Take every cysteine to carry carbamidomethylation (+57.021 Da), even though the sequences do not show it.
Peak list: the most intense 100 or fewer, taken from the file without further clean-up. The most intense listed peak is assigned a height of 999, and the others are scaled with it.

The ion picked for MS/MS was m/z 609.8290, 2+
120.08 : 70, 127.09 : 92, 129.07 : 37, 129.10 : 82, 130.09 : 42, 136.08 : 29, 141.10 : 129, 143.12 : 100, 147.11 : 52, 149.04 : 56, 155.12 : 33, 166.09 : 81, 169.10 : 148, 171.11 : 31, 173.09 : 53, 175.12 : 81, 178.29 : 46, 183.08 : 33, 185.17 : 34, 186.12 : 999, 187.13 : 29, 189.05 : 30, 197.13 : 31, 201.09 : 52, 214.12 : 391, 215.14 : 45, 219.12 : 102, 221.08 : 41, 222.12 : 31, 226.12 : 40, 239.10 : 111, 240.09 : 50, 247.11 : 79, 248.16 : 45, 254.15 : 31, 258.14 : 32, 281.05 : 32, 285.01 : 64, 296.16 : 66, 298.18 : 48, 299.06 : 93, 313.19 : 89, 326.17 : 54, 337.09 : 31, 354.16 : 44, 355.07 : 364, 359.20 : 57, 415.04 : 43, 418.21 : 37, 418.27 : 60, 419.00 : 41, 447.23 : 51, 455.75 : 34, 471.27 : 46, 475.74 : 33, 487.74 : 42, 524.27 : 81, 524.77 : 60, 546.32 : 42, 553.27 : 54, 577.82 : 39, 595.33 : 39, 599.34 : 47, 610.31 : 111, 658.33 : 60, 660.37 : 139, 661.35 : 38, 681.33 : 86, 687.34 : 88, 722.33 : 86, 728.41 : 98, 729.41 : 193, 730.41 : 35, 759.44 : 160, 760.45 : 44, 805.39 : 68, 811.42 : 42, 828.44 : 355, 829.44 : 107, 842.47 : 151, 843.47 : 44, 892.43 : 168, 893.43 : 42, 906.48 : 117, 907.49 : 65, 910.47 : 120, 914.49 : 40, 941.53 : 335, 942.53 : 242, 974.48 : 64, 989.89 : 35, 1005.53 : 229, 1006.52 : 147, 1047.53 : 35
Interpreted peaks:
y1 147.11
y2 248.16
y4 418.27
y5 546.32
y6 660.37
y7 759.44
y8 906.48
y9 1005.53
b2 214.12
b3 313.19
y1-H2O 129.10
y1-NH3 130.09
y8-CH4SO 842.47
b3-NH3 296.16
a2 186.12
a2 isotope 187.13
y7 isotope 760.45
y8-CH4SO isotope 843.47
Rank 1: NVVM(+15.99)VNQGLTK
Confidence in the match: very high, 99%
Elemental formula: C51H91N15O17S
Matched intensity: 32%
Bond coverage: 8 of 10
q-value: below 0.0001
Source protein: G2/mitotic-specific cyclin-B1 (CCNB1, P14635)
Protein positions: 386-396
Measured neutral mass: 1217.643 Da
Stretches of unproven order: N1-V2, G8-L9

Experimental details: Sample organism: Homo sapiens. Recorded for this sample: strain: OSU-CLL; material: cells; treatment: alkyne-tagged analog 19; time: 2 h; extract: click-chemistry biotin azide streptavidin pull-down, tryptic digest. Proteolysis: trypsin. Fragmentation was carried out by HCD, with Orbitrap Fusion Lumos as the instrument.